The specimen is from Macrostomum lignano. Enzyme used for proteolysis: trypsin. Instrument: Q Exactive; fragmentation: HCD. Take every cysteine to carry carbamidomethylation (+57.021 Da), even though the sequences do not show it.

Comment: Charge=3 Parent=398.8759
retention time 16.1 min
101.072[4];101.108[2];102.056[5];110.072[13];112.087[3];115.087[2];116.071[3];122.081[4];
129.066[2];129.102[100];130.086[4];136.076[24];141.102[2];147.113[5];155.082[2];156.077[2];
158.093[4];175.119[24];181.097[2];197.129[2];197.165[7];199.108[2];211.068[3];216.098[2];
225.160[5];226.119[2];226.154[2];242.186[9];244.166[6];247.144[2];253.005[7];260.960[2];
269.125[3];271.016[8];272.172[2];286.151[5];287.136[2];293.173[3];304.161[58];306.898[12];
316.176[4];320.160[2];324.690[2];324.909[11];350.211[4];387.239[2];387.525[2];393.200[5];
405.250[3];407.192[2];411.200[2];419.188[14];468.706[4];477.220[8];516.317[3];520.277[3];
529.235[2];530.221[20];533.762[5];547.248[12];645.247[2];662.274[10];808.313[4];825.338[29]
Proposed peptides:
1. KLKYDQDER [very strong, 99%]
Mods: none | Chemical formula: C51H83N15O18 | Theoretical neutral mass: 1193.6041 Da | Mass error: +1.5 ppm | Matched intensity: 55% | Neutral mass: 1193.606 Da | Residues whose order the peaks leave open: none
Fragment ions: 101.072 = Q immonium | 101.108 = a1 | 102.056 = E immonium | 112.087 = R-NH3 immonium | 136.076 = Y immonium | 158.093 = y1-NH3 | 175.119 = y1 | 225.160 = b2-NH3 | 242.186 = b2 | 286.151 = y2-H2O | 287.136 = y2-NH3 | 304.161 = y2 | 316.176 = b5-NH3^2+ | 324.690 = b5^2+ | 393.200 = precursor-NH3^3+ | 405.250 = internal-LKY | 407.192 = internal-KYD | 419.188 = y3 | 468.706 = y7-NH3^2+ | 477.220 = y7^2+ | 516.317 = b4-NH3 | 520.277 = internal-LKYD | 529.235 = y4-H2O | 530.221 = y4-NH3 | 533.762 = y8^2+ | 547.248 = y4 | 645.247 = y5-NH3 | 662.274 = y5 | 808.313 = y6-NH3 | 825.338 = y6